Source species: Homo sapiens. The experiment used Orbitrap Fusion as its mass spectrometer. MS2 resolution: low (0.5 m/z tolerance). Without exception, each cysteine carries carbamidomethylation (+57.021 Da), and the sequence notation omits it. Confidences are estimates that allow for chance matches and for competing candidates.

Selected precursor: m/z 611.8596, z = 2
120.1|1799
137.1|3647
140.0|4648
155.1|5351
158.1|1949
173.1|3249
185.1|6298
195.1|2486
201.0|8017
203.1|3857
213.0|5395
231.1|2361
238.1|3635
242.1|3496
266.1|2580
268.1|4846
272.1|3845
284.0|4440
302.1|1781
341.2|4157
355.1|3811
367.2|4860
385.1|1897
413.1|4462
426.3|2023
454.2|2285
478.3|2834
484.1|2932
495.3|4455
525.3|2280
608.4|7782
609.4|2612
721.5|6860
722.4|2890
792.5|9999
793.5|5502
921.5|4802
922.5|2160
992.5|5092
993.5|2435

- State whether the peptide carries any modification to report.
  Yes. Modification(s): a heavy SILAC label on K11.

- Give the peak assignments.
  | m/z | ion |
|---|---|
| 155.1 | y1+ +K(+8) |
| 268.1 | y2+ +L |
| 367.2 | y3+ +V |
| 495.3 | y4+ +Q |
| 608.4 | y5+ +L |
| 721.5 | y6+ +L |
| 792.5 | y7+ +A |
| 921.5 | y8+ +E |
| 992.5 | y9+ +A |
| 231.1 | b2+ +ET |
| 302.1 | b3+ +A |
| 137.1 | y1-H2O+ |
| 478.3 | y4-NH3+ |
| 213.0 | b2-H2O+ |
| 284.0 | b3-H2O+ |
| 413.1 | b4-H2O+ |
| 484.1 | b5-H2O+ |
| 203.1 | a2+ |
| 609.4 | y5+ isotope |
| 722.4 | y6+ isotope |
| 793.5 | y7+ isotope |
| 922.5 | y8+ isotope |
| 993.5 | y9+ isotope |

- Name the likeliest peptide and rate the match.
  {"ETAEALLQVLK(+8)": "99%"}